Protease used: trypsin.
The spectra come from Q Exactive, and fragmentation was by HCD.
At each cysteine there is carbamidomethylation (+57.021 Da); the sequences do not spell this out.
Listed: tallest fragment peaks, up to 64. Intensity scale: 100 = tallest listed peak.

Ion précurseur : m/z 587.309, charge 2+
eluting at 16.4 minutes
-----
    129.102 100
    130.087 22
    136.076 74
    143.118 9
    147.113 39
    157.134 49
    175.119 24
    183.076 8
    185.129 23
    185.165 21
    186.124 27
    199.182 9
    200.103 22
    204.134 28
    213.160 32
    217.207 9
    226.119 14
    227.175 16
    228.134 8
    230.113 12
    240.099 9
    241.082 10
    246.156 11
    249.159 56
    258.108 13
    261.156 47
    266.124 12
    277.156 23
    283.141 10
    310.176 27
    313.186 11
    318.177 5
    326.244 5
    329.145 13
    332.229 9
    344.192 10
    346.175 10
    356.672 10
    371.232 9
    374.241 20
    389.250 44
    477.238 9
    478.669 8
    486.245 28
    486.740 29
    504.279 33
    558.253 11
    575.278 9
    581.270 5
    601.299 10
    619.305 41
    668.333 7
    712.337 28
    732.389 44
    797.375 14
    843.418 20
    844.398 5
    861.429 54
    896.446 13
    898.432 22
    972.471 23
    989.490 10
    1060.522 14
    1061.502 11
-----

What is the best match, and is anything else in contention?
{"LAQELDDGKGK": 0.99}

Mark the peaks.
129.10 (y1-H2O); 861.43 (y8); 157.13 (a2); 732.39 (y7); 389.25 (y4); 619.31 (y6); 147.11 (y1); 504.28 (y5); 486.74 (y9-NH3^2); 204.13 (y2); 486.25 (y9-H2O^2); 186.12 (y2-H2O); 185.13 (b2); 972.47 (y9-NH3); 130.09 (y1-NH3); 200.10 (int(AQ)); 843.42 (y8-H2O); 1060.52 (y10); 329.15 (int(AQE)); 258.11 (int(QE)); 230.11 (int(QE-CO)); 313.19 (b3); 989.49 (y9); 601.30 (y6-H2O); 240.10 (int(QE-H2O)); 332.23 (y3); 844.40 (y8-NH3)
Looks chimeric with: LYSVHQEGNK (2+, m/z 587.79): 261.16 (y2); 277.16 (b2); 318.18 (y3); 575.28 (y5); 712.34 (y6); 898.43 (y8); 1061.50 (y9)